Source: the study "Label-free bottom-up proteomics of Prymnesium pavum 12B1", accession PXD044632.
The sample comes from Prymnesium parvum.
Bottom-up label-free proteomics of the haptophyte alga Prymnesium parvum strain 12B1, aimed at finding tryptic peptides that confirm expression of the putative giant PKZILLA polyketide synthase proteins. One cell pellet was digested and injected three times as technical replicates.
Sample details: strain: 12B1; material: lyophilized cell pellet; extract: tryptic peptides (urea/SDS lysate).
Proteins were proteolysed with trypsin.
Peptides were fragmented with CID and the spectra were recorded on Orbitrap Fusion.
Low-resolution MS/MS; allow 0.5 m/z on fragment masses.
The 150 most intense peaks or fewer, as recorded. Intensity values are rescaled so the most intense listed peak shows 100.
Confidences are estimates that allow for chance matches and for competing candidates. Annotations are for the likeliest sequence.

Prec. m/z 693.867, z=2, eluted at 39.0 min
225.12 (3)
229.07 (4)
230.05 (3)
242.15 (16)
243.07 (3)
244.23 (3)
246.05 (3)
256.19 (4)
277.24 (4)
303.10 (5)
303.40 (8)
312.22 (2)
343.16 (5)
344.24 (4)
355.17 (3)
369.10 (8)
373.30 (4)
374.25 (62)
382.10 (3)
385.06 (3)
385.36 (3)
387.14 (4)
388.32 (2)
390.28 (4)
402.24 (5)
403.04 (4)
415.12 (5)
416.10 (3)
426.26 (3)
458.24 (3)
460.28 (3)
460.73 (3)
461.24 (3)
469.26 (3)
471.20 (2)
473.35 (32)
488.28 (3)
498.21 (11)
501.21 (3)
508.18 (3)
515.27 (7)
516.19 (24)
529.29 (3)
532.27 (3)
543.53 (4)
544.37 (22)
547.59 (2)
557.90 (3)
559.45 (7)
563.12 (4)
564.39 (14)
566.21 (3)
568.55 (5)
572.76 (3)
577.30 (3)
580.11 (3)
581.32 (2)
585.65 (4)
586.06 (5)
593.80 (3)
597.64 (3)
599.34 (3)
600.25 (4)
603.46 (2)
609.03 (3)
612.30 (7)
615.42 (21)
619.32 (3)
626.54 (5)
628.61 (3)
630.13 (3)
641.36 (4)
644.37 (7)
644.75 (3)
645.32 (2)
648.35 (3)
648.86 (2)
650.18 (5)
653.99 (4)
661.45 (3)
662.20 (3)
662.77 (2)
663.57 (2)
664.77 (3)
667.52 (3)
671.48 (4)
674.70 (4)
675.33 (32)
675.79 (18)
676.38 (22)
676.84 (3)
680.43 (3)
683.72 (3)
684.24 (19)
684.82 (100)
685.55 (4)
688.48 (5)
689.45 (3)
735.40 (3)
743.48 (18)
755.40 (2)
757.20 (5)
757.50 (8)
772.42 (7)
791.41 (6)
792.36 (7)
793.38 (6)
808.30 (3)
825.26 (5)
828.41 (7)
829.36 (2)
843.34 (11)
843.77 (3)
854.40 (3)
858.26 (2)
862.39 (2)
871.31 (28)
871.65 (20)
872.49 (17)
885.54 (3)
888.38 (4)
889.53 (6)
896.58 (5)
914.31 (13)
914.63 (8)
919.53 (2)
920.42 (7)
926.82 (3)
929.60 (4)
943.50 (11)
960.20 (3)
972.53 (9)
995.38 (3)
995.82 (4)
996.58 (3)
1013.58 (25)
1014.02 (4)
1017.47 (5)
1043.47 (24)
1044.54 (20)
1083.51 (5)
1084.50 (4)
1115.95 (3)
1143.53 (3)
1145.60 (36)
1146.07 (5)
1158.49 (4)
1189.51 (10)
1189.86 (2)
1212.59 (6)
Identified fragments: y3+ +AQR 374.25, y4+ +V 473.35, y5+ +A 544.37, y6+ +A 615.42, y7+ +Q 743.48, y8+ +E 872.49, y9+ +A 943.50, y10+ +T 1044.54, y11+ +T 1145.60, b2+ +LQ 242.15, b3+ +T 343.16, b5+ +TA 515.27, b6+ +E 644.37, b7+ +Q 772.42, b8+ +A 843.34, b10+ +AV 1013.58, b12+ +AQ 1212.59, y11-H2O++ 564.39, b2-NH3+ 225.12, b4-H2O+ 426.26, b5-NH3+ 498.21, b7-NH3+ 755.40, prec-H2O++ 684.82
Peptide candidates:
- LQTTAEQAAVAQR (0.99)
Mods: none | Theoretical neutral mass: 1385.7263 Da | Matched intensity: 41% | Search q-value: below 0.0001 | Neutral mass: 1385.719 Da | Order taken from the database: L1-Q2, A11-Q12